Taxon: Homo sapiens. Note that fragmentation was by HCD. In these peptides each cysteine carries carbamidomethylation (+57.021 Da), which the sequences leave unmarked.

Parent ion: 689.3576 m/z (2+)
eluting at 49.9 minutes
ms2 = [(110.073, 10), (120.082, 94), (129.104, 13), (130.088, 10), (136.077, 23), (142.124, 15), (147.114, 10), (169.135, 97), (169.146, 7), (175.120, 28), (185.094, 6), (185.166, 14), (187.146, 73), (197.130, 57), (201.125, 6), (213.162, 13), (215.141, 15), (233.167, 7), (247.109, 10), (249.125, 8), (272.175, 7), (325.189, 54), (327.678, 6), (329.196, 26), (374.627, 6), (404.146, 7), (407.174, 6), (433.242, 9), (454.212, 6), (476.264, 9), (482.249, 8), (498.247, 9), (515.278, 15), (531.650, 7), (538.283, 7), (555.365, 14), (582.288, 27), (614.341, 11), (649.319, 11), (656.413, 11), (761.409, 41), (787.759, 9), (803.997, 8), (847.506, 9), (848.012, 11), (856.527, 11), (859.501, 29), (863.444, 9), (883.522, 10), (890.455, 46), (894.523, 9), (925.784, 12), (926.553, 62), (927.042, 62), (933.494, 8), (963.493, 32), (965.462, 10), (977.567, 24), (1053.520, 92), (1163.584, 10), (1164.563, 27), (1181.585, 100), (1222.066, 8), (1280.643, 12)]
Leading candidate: PVQYEFVWGPR - 0.99
Modified residues: none
Elemental formula: C67H92N16O16
Intensity explained: 55%
Protein's organism: Homo sapiens
Residues the ladder does not order: none
Fragment annotation: 1181.59 -> y9, 169.14 -> a2, 120.08 -> imm. F, 1053.52 -> y8, 197.13 -> b2, 325.19 -> b3, 890.46 -> y7, 761.41 -> y6, 175.12 -> y1, 1164.56 -> y9-NH3, 582.29 -> y9-H2O 2+, 329.20 -> y3, 136.08 -> imm. Y, 515.28 -> y4, 1280.64 -> y10, 614.34 -> y5, 1163.58 -> y9-H2O, 498.25 -> y4-NH3, 863.44 -> b7, 272.18 -> y2